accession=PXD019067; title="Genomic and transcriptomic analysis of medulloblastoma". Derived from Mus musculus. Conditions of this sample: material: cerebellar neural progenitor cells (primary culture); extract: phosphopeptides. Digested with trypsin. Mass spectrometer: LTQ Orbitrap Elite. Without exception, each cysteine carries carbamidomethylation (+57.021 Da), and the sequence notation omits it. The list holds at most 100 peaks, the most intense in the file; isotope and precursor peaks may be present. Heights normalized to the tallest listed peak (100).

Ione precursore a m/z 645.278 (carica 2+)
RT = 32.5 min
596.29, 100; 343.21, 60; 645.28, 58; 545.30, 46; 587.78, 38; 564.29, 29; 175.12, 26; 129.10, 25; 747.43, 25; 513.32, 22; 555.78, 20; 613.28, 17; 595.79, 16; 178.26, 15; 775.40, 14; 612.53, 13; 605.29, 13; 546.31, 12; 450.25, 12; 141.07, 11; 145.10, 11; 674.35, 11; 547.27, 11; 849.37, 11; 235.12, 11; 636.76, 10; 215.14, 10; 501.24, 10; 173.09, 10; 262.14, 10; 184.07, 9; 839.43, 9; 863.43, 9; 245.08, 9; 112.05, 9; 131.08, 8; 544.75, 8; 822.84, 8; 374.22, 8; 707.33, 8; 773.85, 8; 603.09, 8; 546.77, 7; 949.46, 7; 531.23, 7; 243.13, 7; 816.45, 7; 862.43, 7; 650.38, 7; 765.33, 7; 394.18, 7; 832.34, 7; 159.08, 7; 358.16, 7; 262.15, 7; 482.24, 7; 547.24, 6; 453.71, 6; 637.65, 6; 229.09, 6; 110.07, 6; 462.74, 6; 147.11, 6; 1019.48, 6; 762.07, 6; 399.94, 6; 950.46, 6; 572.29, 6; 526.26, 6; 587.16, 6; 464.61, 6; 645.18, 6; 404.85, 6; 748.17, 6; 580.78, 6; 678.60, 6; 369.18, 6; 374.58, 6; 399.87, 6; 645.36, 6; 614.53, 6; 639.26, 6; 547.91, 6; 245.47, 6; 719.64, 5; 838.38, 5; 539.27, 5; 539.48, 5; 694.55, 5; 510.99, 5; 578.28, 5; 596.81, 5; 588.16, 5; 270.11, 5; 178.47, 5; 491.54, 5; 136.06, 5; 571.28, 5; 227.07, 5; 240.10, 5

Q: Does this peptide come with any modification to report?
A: Yes, it is modified: oxidation on M3 and phosphorylation on S4.

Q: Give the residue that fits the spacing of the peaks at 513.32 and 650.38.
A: Gap: 137.06 | Match: histidine (H) | Residue mass: 137.06

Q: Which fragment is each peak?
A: y1+ +R = 175.12 | y3+ +PA = 343.21 | y5+ +GI = 513.32 | y6+ +H = 650.38 | y7+ +P = 747.43 | y7++ = 374.22 | y9++ +M(ox)S(ph) = 531.23 | b2+ +NN = 229.09 | y8-H3PO4+ = 816.45 | y9-H3PO4++ = 482.24 | y10-H3PO4++ = 539.27 | b8-H3PO4+ = 849.37 | precursor-H3PO4++ = 596.29 | precursor-CH4SO++ = 613.28 | precursor-NH3++ = 636.76 | precursor++ = 645.28 | imm(H) = 110.07

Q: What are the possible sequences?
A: NNM(ox)S(ph)PHGIPAR
Confidence: 0.99